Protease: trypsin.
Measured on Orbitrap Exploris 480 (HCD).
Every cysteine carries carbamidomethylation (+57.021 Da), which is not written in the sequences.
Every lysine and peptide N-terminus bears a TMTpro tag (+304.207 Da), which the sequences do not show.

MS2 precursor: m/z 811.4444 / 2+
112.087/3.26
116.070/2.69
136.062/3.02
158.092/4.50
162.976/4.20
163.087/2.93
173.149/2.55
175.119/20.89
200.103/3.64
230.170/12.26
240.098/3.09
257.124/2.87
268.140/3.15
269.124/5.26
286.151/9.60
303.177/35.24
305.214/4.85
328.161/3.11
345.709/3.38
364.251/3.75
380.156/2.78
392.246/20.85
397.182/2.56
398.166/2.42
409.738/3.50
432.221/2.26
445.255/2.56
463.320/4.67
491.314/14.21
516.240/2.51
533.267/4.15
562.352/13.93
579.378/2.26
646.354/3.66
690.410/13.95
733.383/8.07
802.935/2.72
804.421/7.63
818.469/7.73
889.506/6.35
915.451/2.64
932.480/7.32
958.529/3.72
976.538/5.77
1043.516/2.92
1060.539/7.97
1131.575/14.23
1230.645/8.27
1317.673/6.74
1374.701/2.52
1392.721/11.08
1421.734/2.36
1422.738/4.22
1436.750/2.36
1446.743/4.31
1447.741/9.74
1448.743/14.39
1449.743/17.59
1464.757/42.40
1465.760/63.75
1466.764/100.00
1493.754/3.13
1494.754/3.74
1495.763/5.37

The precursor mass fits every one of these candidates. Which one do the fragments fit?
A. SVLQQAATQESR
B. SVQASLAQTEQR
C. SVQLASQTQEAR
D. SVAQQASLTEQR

D - SVAQQASLTEQR.

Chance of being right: 99%
Fragment assignments: 175.119 [y1] | 303.177 [y2] | 432.221 [y3] | 533.267 [y4] | 646.354 [y5] | 733.383 [y6] | 804.421 [y7] | 932.480 [y8] | 1060.539 [y9] | 1131.575 [y10] | 1230.645 [y11] | 392.246 [b1] | 491.314 [b2] | 562.352 [b3] | 690.410 [b4] | 818.469 [b5] | 889.506 [b6] | 976.538 [b7] | 158.092 [y1-17] | 286.151 [y2-17] | 516.240 [y4-17] | 915.451 [y8-17] | 1043.516 [y9-17] | 958.529 [b7-18] | 364.251 [a1] | 463.320 [a2] | 802.935 [prec-17^2+] | 328.161 [int(AQQ)] | 112.087 [immonium R-17] | 305.214 [tag ion]